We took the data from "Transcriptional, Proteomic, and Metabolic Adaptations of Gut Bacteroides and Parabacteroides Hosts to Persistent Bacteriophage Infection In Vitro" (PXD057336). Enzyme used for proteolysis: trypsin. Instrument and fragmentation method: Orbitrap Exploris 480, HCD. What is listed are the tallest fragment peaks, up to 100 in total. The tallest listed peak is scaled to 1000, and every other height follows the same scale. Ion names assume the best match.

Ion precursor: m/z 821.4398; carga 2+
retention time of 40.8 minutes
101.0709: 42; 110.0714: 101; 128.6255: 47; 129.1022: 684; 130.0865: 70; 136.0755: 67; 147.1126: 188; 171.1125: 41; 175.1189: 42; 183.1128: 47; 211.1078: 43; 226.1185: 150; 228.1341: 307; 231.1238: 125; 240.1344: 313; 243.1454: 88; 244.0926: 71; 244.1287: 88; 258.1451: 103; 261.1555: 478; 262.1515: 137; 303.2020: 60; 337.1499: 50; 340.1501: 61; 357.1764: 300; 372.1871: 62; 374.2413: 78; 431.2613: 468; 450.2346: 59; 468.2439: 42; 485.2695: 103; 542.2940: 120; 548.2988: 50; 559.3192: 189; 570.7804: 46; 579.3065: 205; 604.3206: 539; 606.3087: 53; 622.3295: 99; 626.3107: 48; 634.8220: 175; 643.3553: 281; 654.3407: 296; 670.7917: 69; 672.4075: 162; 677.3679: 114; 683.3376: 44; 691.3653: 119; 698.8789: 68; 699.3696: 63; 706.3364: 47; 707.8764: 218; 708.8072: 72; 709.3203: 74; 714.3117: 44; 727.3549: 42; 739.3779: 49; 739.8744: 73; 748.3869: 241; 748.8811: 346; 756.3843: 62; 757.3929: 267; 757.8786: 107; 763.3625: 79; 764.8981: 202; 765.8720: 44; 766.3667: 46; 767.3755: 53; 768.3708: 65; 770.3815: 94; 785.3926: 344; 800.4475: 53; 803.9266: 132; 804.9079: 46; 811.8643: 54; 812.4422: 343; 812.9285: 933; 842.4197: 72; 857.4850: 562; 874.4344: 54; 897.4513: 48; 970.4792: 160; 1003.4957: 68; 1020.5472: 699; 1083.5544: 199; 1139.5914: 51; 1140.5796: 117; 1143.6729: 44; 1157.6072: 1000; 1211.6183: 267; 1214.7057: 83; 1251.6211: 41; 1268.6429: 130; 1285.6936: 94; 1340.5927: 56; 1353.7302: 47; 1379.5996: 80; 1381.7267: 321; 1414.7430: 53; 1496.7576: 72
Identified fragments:
- 101.0709: Imm-Q
- 110.0714: Imm-H
- 129.1022: y1-18
- 130.0865: y1-17
- 136.0755: Imm-Y
- 147.1126: y1
- 171.1125: internal GL
- 211.1078: b2-17
- 228.1341: b2
- 240.1344: internal EK-18
- 243.1454: y2-18
- 244.0926: internal NE
- 244.1287: y2-17
- 258.1451: internal EK
- 261.1555: y2
- 340.1501: b3-17
- 357.1764: b3
- 372.1871: internal NEK
- 374.2413: y3
- 431.2613: y4
- 468.2439: b4-17
- 485.2695: b4
- 542.2940: y5-17
- 559.3192: y5
- 579.3065: y10(2+)
- 604.3206: b5-18
- 606.3087: b10(2+)
- 622.3295: b5
- 626.3107: b11-17(2+)
- 634.8220: b11(2+)
- 643.3553: y11(2+)
- 672.4075: y6
- 691.3653: b12(2+)
- 707.8764: y12(2+)
- 739.3779: b13-18(2+)
- 739.8744: b13-17(2+)
- 748.3869: b13(2+)
- 756.3843: y13-17(2+)
- 764.8981: y13(2+)
- 768.3708: b6-17
- 785.3926: b6
- 812.9285: precursor-17(2+)
- 842.4197: b7
- 857.4850: y8
- 970.4792: b8
- 1020.5472: y9
- 1083.5544: b9
- 1140.5796: y10-17
- 1157.6072: y10
- 1211.6183: b10
- 1251.6211: b11-17
- 1268.6429: b11
- 1285.6936: y11
- 1353.7302: a12
- 1381.7267: b12
- 1414.7430: y12
Possible identities: {"LNEKHYGQLQGLNK": "99%"}
PTMs: none
Elemental formula: C72H116N22O22
Theoretical neutral mass: 1640.8635 Da
Mass error: +1.0 ppm
Order not shown by the fragments: none